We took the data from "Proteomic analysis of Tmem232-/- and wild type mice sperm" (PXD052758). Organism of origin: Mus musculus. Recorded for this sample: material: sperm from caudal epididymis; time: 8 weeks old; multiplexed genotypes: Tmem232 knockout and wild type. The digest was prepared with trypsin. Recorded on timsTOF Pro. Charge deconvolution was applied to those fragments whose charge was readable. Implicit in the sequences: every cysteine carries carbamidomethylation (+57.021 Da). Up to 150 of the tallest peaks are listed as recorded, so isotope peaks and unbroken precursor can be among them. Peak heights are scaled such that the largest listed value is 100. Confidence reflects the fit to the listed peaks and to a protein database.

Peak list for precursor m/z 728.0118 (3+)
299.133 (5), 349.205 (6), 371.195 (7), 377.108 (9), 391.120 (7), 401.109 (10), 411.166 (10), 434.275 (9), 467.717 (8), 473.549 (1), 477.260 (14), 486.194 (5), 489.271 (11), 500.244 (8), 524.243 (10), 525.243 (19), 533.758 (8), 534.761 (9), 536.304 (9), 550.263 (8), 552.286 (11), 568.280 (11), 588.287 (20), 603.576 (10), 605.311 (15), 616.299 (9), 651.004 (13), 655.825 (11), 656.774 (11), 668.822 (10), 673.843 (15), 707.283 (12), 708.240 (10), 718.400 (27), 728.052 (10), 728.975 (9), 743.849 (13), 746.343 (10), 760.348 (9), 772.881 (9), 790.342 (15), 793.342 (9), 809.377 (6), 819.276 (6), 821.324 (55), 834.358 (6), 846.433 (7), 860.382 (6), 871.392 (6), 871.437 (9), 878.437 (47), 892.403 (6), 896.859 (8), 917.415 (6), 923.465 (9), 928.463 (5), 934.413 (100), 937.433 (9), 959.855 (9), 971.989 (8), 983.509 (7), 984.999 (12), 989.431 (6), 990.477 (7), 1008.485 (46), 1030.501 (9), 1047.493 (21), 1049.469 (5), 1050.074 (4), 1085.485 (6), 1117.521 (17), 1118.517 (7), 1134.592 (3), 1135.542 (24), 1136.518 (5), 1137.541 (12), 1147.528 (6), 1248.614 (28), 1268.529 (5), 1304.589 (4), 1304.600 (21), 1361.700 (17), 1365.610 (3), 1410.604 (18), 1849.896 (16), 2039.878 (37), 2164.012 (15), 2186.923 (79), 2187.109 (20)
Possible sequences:
1) M[Oxidation]RDCELLLQECIQQTTK [0.99]
Calculated monoisotopic mass: 2181.0228 Da
Mass error: -4.2 ppm
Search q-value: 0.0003
Protein: SEC14-like protein 2 (Sec14l2, Q99J08)
Location: 125-141
Species: Mus musculus
Neutral mass: 2181.014 Da
Residues whose order the peaks leave open: M1-E5, I12-Q13, T15-K17
Fragment assignments: 349.205 y3+, 477.260 y4+, 718.400 y6+, 878.437 y7+, 1135.542 y9+, 568.280 y9++, 1248.614 y10+, 1361.700 y11+, 708.240 b5+, 821.324 b6+, 411.166 b6++, 934.413 b7+, 467.717 b7++, 1047.493 b8+, 524.243 b8++, 588.287 b9++, 1304.600 b10+, 917.415 b14++, 1117.521 y9-H2O+, 616.299 y10-NH3++, 1118.517 y9-H2O+ iso1